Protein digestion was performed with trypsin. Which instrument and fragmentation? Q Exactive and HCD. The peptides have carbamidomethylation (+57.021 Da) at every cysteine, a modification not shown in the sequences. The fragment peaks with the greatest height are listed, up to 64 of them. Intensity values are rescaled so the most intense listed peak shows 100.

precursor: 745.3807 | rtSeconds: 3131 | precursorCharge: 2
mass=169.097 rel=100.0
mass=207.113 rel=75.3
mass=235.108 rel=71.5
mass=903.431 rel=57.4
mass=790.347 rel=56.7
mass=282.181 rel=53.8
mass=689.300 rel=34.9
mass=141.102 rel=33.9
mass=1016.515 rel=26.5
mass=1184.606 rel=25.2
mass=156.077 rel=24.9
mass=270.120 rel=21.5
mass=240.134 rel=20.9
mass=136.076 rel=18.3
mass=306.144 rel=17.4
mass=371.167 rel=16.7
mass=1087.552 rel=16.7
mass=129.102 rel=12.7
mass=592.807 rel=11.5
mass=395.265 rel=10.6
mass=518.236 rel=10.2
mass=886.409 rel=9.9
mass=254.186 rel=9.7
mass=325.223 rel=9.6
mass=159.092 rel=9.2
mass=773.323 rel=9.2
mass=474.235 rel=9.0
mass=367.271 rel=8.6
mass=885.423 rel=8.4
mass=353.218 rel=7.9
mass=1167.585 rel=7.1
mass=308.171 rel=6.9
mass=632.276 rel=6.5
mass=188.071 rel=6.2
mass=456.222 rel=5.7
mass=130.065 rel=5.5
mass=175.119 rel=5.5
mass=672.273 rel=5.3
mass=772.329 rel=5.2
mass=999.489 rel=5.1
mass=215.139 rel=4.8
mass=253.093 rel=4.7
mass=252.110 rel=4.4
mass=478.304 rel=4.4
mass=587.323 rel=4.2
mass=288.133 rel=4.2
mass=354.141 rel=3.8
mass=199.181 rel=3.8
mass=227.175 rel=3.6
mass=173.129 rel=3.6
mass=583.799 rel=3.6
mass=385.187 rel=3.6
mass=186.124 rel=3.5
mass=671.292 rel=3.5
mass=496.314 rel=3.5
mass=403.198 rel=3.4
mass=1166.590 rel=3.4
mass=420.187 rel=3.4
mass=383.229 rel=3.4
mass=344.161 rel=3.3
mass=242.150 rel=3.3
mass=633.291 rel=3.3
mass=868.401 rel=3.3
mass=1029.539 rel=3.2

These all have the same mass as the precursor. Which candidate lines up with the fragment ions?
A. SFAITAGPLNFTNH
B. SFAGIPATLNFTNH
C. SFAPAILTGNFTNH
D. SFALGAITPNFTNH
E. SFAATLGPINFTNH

SFAPAILTGNFTNH, choice C. Count the b and y ions that match: 9 for A, 9 for B, 17 for C, 9 for D and 9 for E.

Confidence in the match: 99%
Annotation: 156.077 [y1+], 270.120 [y2+], 371.167 [y3+], 518.236 [y4+], 632.276 [y5+], 689.300 [y6+], 790.347 [y7+], 903.431 [y8+], 1016.515 [y9+], 1087.552 [y10+], 1184.606 [y11+], 592.807 [y11++], 235.108 [b2+], 306.144 [b3+], 403.198 [b4+], 474.235 [b5+], 587.323 [b6+], 252.110 [y2-H2O+], 253.093 [y2-NH3+], 354.141 [y3-NH3+], 671.292 [y6-H2O+], 672.273 [y6-NH3+], 772.329 [y7-H2O+], 773.323 [y7-NH3+], 885.423 [y8-H2O+], 886.409 [y8-NH3+], 999.489 [y9-NH3+], 1166.590 [y11-H2O+], 1167.585 [y11-NH3+], 583.799 [y11-H2O++], 288.133 [b3-H2O+], 385.187 [b4-H2O+], 456.222 [b5-H2O+], 207.113 [a2+], 141.102 [int. AP-CO], 169.097 [int. AP], 199.181 [int. IL-CO], 215.139 [int. LT], 227.175 [int. IL], 240.134 [int. APA], 282.181 [int. PAI], 353.218 [int. APAI], 395.265 [int. PAIL], 420.187 [int. TGNF], 496.314 [int. PAILT]